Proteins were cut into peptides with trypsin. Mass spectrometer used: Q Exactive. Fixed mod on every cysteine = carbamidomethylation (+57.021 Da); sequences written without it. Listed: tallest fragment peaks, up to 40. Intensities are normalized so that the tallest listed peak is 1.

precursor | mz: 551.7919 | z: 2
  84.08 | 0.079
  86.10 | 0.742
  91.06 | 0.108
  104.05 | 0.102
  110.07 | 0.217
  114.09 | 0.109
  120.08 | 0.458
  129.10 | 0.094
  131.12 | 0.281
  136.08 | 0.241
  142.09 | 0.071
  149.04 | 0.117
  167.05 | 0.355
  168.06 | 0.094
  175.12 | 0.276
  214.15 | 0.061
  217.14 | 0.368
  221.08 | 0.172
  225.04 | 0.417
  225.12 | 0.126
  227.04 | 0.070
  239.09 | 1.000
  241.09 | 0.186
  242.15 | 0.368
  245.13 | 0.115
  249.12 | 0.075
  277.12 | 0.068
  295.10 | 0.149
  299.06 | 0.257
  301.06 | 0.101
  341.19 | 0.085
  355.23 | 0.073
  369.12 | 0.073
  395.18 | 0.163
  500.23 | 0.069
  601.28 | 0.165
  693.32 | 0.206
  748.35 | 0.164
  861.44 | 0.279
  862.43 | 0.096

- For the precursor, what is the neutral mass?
  Take the m/z, subtract 1.00728, multiply what remains by 2, and you get 1101.569 Da.

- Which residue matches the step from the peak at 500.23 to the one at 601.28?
  Between the peaks lies a gap of 101.05, matching threonine (T), for which the residue mass is 101.05.

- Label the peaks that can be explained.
  immonium L/I at 86.10, immonium F at 120.08, b2 at 242.15, y7 at 861.44, y1 at 175.12, immonium H at 110.07, y5 at 601.28, y6 at 748.35, b2-NH3 at 225.12, immonium M at 104.05, b3 at 355.23, y4 at 500.23, a2 at 214.15

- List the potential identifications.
  LQLFTGMHR
Conf.: confident, 99%